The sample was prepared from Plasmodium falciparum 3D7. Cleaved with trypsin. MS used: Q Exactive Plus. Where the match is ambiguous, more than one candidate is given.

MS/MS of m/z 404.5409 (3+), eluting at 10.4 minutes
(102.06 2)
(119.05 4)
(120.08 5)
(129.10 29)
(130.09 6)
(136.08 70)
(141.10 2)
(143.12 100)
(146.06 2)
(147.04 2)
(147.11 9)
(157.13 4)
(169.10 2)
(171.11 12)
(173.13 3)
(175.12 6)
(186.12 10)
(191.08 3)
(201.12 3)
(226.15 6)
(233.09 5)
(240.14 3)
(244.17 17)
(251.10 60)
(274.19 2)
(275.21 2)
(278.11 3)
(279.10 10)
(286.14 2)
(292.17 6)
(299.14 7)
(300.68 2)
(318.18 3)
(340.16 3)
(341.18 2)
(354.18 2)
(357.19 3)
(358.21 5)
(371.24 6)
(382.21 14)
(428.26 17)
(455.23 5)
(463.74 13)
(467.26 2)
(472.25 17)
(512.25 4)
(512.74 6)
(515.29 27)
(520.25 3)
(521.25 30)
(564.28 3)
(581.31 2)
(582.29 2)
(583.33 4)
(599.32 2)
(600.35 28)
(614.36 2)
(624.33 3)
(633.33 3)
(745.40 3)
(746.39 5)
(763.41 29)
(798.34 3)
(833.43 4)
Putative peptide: GLDYYKNNPK
Match probability: 99%
Monoisotopic mass: 1210.5982 Da; Mass error: +2.2 ppm; Intensity explained: 76%; Backbone bonds with an ion: 8 of 9; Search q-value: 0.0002; Neutral mass: 1210.601 Da; Residues the ladder does not order: G1-L2
Fragment annotation: {"y1-H2O": 129.10, "y1-NH3": 130.09, "Imm-Y": 136.08, "a2": 143.12, "y1": 147.11, "b2": 171.11, "y2-H2O": 226.15, "y2": 244.17, "int. DY-CO": 251.10, "int. DY": 279.10, "b3": 286.14, "y5-NH3^2+": 292.17, "y5^2+": 300.68, "y3-NH3": 341.18, "int. KNN": 357.19, "y3": 358.21, "y6^2+": 382.21, "y4-NH3": 455.23, "y7^2+": 463.74, "y4": 472.25, "y8-H2O^2+": 512.25, "y8-NH3^2+": 512.74, "int. YKNN": 520.25, "y8^2+": 521.25, "y5-NH3": 583.33, "y5": 600.35, "y6-NH3": 746.39, "y6": 763.41}
Likely interfering peptide: EKNLNVSGPVR, charge 3, m/z 404.90; its peaks: y1 175.12, y2 274.19, y3 371.24, y4 428.26, y5 515.29, b5 599.32, y6 614.36